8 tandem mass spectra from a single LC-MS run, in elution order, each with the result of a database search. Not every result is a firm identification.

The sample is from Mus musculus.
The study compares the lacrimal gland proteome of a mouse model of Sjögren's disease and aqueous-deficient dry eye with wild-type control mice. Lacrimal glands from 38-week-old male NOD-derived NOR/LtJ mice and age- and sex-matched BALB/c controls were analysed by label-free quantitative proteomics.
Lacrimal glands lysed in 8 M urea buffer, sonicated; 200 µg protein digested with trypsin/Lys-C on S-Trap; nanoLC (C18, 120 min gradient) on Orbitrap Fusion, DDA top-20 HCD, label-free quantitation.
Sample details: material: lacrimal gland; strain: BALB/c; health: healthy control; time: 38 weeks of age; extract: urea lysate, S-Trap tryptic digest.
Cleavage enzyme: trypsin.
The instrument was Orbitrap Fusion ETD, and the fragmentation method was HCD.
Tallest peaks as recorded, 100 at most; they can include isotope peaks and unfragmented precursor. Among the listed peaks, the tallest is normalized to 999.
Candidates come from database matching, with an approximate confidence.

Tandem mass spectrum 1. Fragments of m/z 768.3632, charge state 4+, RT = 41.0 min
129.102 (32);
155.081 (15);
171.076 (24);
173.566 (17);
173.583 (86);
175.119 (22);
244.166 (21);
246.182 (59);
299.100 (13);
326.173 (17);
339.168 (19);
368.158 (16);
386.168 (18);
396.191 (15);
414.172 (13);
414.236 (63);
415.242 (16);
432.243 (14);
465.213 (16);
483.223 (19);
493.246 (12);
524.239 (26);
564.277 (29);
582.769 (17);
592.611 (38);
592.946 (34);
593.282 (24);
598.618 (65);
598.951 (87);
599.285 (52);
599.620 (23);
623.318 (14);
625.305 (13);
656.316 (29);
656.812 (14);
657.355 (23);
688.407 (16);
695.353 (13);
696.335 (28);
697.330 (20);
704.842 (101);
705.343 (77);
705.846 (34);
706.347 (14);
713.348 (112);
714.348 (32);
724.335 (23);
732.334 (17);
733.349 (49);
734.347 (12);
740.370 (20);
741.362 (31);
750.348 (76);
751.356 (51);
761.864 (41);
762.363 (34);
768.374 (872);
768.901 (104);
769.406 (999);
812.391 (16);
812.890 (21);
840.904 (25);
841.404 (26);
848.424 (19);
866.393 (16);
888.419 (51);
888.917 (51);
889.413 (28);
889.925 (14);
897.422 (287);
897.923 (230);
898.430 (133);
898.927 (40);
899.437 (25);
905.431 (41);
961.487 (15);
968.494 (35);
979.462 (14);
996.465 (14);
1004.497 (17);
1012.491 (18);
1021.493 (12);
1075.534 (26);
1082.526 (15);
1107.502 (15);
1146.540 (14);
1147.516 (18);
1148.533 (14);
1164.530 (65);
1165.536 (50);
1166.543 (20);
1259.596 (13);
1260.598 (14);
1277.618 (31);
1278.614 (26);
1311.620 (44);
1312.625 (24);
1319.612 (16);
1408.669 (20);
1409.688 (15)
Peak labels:
897.422  y19++
897.923  y19++ isotope
898.430  y19++ 2nd isotope
713.348  y7
704.842  y14++
598.951  y19+++ isotope
705.343  y14++ isotope
1164.530  b13
598.618  y19+++
414.236  y4
599.285  y19+++ 2nd isotope
888.419  y19-H2O++
888.917  y19-H2O++ isotope
1165.536  b13 isotope
733.349  y15++
1311.620  y13
761.864  y16++
898.927  y19++ 3rd isotope
762.363  y16++ isotope
705.846  y14++ 2nd isotope
129.102  y1-H2O
714.348  y7 isotope
1277.618  b14
656.316  y13++
889.413  y19-H2O++ 2nd isotope
696.335  y14-NH3++
841.404  y18++ isotope
1278.614  b14 isotope
840.904  y18++
171.076  int. P(+15.99)G
1312.625  y13 isotope
724.335  y15-H2O++
599.620  y19+++ 3rd isotope
244.166  y2
812.890  y17++ isotope
1166.543  b13 2nd isotope
1408.669  y14
483.223  int. P(+15.99)GTGGP
386.168  int. P(+15.99)GTGG
1147.516  b13-NH3
812.391  y17++
415.242  y4 isotope
155.081  int. GP
1107.502  b12
396.191  int. P(+15.99)GPQ
1260.598  b14-NH3
1146.540  b13-H2O
979.462  b11
706.347  y14++ 3rd isotope
656.812  y13++ isotope
299.100  b4-H2O
1259.596  b14-H2O
Likeliest peptide: GDSGPP(+15.99)GPQGLQGIP(+15.99)GTGGPP(+15.99)GENGKP(+15.99)GEP(+15.99)GPK
Certainty: leaning
Measured neutral mass: 3069.424 Da

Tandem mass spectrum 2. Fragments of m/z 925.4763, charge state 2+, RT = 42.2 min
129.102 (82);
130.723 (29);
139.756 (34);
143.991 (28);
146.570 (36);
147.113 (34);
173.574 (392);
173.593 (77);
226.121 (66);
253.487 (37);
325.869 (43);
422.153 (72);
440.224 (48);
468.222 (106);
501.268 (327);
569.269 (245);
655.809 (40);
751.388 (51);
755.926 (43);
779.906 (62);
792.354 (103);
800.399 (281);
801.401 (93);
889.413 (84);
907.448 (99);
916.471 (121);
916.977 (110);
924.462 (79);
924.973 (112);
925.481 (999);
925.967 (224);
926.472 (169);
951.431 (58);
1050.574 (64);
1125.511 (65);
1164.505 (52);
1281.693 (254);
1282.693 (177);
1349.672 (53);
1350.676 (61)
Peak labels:
925.481  precursor++
501.268  y4
800.399  y7
1281.693  y12
569.269  b6
1282.693  y12 isotope
916.471  precursor-H2O++
916.977  precursor-H2O++ isotope
468.222  b5
801.401  y7 isotope
129.102  y1-H2O
226.121  int. PQ
779.906  y15-H2O++
440.224  a5
147.113  y1
Likeliest peptide: SSVGHTPIATVPAMPQEK
Certainty: fairly confident
Monoisotopic mass: 1848.9404 Da
Explained intensity: 59%
Cleavages seen: 5 of 17
Measured neutral mass: 1848.938 Da

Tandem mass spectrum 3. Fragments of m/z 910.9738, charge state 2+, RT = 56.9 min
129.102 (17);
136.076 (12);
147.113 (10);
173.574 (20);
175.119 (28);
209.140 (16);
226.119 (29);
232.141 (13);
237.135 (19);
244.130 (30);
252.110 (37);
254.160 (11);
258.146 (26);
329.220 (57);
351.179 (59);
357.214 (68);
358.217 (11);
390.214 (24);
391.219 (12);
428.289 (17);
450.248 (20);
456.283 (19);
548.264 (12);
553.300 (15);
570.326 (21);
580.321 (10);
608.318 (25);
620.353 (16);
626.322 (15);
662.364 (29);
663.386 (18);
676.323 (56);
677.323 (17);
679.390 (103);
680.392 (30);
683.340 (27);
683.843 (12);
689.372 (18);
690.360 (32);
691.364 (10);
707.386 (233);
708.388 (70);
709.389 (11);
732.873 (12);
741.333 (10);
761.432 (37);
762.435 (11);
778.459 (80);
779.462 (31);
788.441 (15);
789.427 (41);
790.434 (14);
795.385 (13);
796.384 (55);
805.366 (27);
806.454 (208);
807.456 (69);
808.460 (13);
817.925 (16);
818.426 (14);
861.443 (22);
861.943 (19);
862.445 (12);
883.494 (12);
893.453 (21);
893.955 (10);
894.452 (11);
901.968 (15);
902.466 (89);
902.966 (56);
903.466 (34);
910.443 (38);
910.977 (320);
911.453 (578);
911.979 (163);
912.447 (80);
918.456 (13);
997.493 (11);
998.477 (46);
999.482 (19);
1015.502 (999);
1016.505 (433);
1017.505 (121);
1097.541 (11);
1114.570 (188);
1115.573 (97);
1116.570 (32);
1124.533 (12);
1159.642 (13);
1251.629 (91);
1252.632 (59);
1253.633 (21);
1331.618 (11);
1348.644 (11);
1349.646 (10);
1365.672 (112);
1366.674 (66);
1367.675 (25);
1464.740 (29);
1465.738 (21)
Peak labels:
1015.502  y8
1016.505  y8 isotope
910.977  precursor++
707.386  b7
806.454  b8
1114.570  y9
1017.505  y8 2nd isotope
1365.672  y11
679.390  a7
1115.573  y9 isotope
1251.629  y10
902.466  precursor-NH3++
778.459  a8
708.388  b7 isotope
807.456  b8 isotope
357.214  b4
1366.674  y11 isotope
351.179  int. VNH
1252.632  y10 isotope
329.220  a4
902.966  precursor-NH3++ isotope
676.323  y5
998.477  y8-NH3
252.110  int. NH
903.466  precursor-NH3++ 2nd isotope
1116.570  y9 2nd isotope
690.360  b7-NH3
779.462  a8 isotope
244.130  b3
680.392  a7 isotope
1464.740  y12
226.119  b3-H2O
175.119  y1
683.340  y11++
805.366  y6
258.146  int. SGL
1367.675  y11 2nd isotope
861.443  y15++
1253.633  y10 2nd isotope
570.326  b6
1465.738  y12 isotope
450.248  int. VNHV
237.135  int. HV
999.482  y8-NH3 isotope
861.943  y15++ isotope
456.283  b5
689.372  b7-H2O
677.323  y5 isotope
428.289  a5
817.925  y14++
209.140  int. HV-CO
553.300  b6-NH3
626.322  y10++
788.441  b8-H2O
901.968  precursor-H2O++
818.426  y14++ isotope
808.460  b8 2nd isotope
918.456  y7
732.873  y12++
683.843  y11++ isotope
548.264  y4
862.445  y15++ 2nd isotope
1348.644  y11-NH3
358.217  b4 isotope
997.493  y8-H2O
709.389  b7 2nd isotope
1097.541  y9-NH3
691.364  b7-NH3 isotope
1349.646  y11-NH3 isotope
Likeliest peptide: VSGLVNHVPLEQMQNR
Certainty: confident
Monoisotopic mass: 1819.9363 Da
Explained intensity: 77%
Cleavages seen: 13 of 15
Measured neutral mass: 1819.933 Da

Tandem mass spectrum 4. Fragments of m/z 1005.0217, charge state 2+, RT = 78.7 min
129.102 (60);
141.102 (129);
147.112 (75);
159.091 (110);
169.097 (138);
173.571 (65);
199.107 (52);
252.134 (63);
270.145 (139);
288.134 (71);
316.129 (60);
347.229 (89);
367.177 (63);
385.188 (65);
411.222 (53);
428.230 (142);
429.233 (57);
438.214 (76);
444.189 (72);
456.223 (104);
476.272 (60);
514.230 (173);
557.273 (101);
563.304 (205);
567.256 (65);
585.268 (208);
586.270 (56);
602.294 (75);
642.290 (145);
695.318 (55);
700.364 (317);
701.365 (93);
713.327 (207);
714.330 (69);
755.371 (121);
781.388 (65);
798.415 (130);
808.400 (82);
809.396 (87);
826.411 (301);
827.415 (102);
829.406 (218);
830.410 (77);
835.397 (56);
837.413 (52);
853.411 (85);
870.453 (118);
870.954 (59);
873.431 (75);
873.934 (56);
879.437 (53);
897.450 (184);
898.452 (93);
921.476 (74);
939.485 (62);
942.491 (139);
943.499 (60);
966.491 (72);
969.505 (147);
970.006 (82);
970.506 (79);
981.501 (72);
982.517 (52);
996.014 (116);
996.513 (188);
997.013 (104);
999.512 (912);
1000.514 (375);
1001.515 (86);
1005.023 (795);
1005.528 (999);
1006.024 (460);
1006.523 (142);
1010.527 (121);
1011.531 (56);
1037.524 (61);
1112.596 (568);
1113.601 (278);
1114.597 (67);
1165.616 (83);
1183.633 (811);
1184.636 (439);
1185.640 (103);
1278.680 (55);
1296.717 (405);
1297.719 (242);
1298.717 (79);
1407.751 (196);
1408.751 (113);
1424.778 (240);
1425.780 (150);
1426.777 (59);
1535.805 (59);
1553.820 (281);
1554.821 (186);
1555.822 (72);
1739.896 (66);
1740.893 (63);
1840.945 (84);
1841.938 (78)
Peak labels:
1005.528  precursor++ isotope
999.512  y9
1183.633  y11
1005.023  precursor++
1112.596  y10
1006.024  precursor++ 2nd isotope
1184.636  y11 isotope
1296.717  y12
1000.514  y9 isotope
700.364  y6
826.411  b7
1553.820  y14
1113.601  y10 isotope
1297.719  y12 isotope
1424.778  y13
829.406  y7
585.268  b5
713.327  b6
563.304  y5
1407.751  y13-NH3
996.513  precursor-NH3++
1554.821  y14 isotope
897.450  b8
514.230  int. PTWE
1425.780  y13 isotope
969.505  y17++
642.290  int. PTWEQ
428.230  a4
1006.523  precursor++ 3rd isotope
270.145  b3
942.491  y8
169.097  b2
798.415  a7
141.102  a2
1010.527  b9
755.371  int. PTWEQL
870.453  y15++
996.014  precursor-H2O++
1408.751  y13-NH3 isotope
159.091  W immonium
997.013  precursor-NH3++ isotope
456.223  b4
1185.640  y11 2nd isotope
827.415  b7 isotope
557.273  a5
701.365  y6 isotope
898.452  b8 isotope
347.229  y3
1001.515  y9 2nd isotope
1840.945  y16
1165.616  y11-H2O
970.006  y17++ isotope
808.400  b7-H2O
1298.717  y12 2nd isotope
970.506  y17++ 2nd isotope
1841.938  y16 isotope
830.410  y7 isotope
438.214  b4-H2O
873.431  b16-H2O++
147.112  y1
981.501  y9-H2O
444.189  int. WEQ
1555.822  y14 2nd isotope
288.134  int. TW
714.330  b6 isotope
1114.597  y10 2nd isotope
1739.896  y15
567.256  b5-H2O
385.188  int. PTW
367.177  int. PTW-H2O
252.134  b3-H2O
1740.893  y15 isotope
316.129  int. WE
943.499  y8 isotope
476.272  y4
129.102  y1-H2O
1535.805  y14-H2O
1426.777  y13 2nd isotope
870.954  y15++ isotope
429.233  a4 isotope
1011.531  b9 isotope
586.270  b5 isotope
873.934  b16-H2O++ isotope
695.318  b6-H2O
879.437  b8-H2O
199.107  int. PT
Likeliest peptide: APTWEQLALGLEHSETVK
Certainty: confident
Monoisotopic mass: 2008.0266 Da
Explained intensity: 94%
Cleavages seen: 16 of 17
Measured neutral mass: 2008.029 Da

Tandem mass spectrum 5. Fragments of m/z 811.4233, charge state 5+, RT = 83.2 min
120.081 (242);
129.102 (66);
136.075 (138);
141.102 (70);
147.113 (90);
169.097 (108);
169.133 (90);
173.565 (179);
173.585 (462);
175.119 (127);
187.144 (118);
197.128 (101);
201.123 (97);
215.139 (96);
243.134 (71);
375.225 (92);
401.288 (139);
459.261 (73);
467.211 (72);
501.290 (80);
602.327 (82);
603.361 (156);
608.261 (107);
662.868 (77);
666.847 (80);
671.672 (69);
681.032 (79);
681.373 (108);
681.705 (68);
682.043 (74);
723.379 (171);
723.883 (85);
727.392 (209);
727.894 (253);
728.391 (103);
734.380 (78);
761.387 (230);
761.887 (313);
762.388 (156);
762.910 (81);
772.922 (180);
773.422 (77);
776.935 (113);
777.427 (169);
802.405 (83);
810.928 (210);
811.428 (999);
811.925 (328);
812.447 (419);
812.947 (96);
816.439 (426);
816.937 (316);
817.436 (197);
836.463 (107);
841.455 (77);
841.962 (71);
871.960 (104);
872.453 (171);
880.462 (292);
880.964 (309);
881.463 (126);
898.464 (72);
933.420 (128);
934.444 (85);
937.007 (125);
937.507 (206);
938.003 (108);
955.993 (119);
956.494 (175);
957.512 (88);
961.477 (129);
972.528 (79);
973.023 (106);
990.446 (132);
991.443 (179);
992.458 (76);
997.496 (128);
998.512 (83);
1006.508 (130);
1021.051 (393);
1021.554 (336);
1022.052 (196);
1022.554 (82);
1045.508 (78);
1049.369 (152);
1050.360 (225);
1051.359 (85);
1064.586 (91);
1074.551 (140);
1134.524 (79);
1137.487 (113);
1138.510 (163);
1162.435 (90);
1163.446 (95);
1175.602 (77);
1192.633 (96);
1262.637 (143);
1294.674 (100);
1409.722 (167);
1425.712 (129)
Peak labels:
816.439  y14++
1021.051  y18++
1021.554  y18++ isotope
816.937  y14++ isotope
880.964  y15++ isotope
880.462  y15++
727.894  b13++ isotope
727.392  b13++
937.507  y16++ isotope
817.436  y14++ 2nd isotope
1022.052  y18++ 2nd isotope
772.922  y13++
956.494  b18++ isotope
723.379  y12++
1074.551  y29+++
401.288  y3
1006.508  b19++
997.496  b19-H2O++
175.119  y1
881.463  y15++ 2nd isotope
937.007  y16++
955.993  b18++
776.935  b14++
938.003  y16++ 2nd isotope
973.023  y17++ isotope
871.960  y15-NH3++
728.391  b13++ 2nd isotope
197.128  b2
169.133  a2
723.883  y12++ isotope
602.327  y10++
1022.554  y18++ 3rd isotope
666.847  y11++
501.290  y8++
681.032  y18+++
972.528  y17++
773.422  y13++ isotope
662.868  b12++
898.464  b17++
Likeliest peptide: VPAHISLLHVEQEVAGDDTPALQSVLESDTVREDLLR as its M+1 isotope
Certainty: confident
Monoisotopic mass: 4051.0862 Da
Explained intensity: 41%
Cleavages seen: 19 of 36
Measured neutral mass: 4052.080 Da (M+1 peak)

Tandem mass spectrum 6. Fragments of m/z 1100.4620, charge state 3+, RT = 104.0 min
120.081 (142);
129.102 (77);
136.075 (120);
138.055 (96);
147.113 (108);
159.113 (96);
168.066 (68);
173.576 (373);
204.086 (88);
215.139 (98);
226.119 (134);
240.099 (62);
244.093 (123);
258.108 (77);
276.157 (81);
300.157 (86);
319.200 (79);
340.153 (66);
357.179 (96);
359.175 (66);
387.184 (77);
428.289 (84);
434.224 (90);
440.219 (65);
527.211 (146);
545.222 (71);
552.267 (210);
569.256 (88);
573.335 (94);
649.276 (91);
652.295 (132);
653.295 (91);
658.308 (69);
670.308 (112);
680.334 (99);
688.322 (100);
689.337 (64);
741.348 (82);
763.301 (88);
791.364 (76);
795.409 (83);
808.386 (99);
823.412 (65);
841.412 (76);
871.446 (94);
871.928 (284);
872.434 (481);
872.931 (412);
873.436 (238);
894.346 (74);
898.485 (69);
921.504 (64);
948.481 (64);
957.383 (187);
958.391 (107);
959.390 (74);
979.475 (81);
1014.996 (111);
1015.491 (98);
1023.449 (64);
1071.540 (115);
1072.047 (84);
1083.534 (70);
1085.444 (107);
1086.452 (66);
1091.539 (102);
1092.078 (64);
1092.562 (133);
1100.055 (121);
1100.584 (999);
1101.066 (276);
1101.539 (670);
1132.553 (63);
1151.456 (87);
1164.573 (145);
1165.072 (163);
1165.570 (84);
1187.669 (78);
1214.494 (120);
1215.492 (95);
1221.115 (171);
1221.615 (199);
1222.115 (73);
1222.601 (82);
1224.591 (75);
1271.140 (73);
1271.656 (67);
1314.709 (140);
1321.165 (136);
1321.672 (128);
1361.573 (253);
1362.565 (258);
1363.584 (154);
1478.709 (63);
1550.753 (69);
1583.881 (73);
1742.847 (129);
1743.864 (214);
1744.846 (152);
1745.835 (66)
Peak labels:
1362.565  y10 isotope
1361.573  y10
552.267  y4
957.383  y7
120.081  F immonium
136.075  Y immonium
1214.494  y9
670.308  b6-H2O
147.113  y1
1085.444  y8
958.391  y7 isotope
688.322  b6
808.386  y6
680.334  y5
215.139  a2
357.179  int. LDQ
1215.492  y9 isotope
569.256  b5-H2O
300.157  int. TTP
276.157  y2
129.102  y1-H2O
387.184  y3-H2O
791.364  y6-NH3
959.390  y7 2nd isotope
1086.452  y8 isotope
340.153  b3-H2O
Likeliest peptide: ELDQTTPQYMENMEQVFEQC(+45.99)QQFEEK as its M+1 isotope
Certainty: fairly confident
Monoisotopic mass: 3297.3611 Da
Explained intensity: 23%
Cleavages seen: 10 of 25
Measured neutral mass: 3298.364 Da (M+1 peak)

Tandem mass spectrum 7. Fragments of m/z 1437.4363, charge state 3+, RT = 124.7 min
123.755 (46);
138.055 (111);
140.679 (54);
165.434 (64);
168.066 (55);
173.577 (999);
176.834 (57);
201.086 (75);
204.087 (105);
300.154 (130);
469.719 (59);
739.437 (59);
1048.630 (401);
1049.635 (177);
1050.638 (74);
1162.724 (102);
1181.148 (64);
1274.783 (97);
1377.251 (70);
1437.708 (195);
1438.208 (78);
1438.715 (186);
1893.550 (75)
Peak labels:
1048.630  y9
1049.635  y9 isotope
300.154  b3
1274.783  y11
201.086  b2
1050.638  y9 2nd isotope
Likeliest peptide: AEVLNPMINSVFLEGSNSTTYVQDALQLLLPVLQVSHIR as its M+1 isotope
Certainty: tentative
Measured neutral mass: 4309.287 Da (M+1 peak)

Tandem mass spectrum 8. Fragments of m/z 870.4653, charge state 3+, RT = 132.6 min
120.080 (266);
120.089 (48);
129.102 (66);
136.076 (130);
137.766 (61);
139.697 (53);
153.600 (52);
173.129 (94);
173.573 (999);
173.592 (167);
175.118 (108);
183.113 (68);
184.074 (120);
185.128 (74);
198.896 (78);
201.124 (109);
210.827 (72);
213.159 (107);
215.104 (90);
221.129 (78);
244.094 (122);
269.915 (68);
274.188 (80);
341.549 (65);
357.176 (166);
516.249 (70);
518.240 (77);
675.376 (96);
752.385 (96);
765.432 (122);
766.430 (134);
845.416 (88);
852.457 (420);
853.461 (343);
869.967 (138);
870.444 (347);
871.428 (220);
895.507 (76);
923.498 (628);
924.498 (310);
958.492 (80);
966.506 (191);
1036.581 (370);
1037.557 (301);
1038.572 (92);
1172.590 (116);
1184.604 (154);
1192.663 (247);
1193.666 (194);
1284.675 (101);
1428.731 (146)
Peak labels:
923.498  y8
852.457  y7
1036.581  y9
853.461  y7 isotope
924.498  y8 isotope
1192.663  y11
1193.666  y11 isotope
766.430  y6 isotope
136.076  Y immonium
765.432  y6
1172.590  b11
175.118  y1
215.104  b2
845.416  b8
274.188  y2
958.492  b9
Likeliest peptide: VDSMIADLLVDMLGVLASYNLTVR as its M+1 isotope
Certainty: fairly confident
Monoisotopic mass: 2607.3652 Da
Explained intensity: 41%
Cleavages seen: 11 of 23
Measured neutral mass: 2608.374 Da (M+1 peak)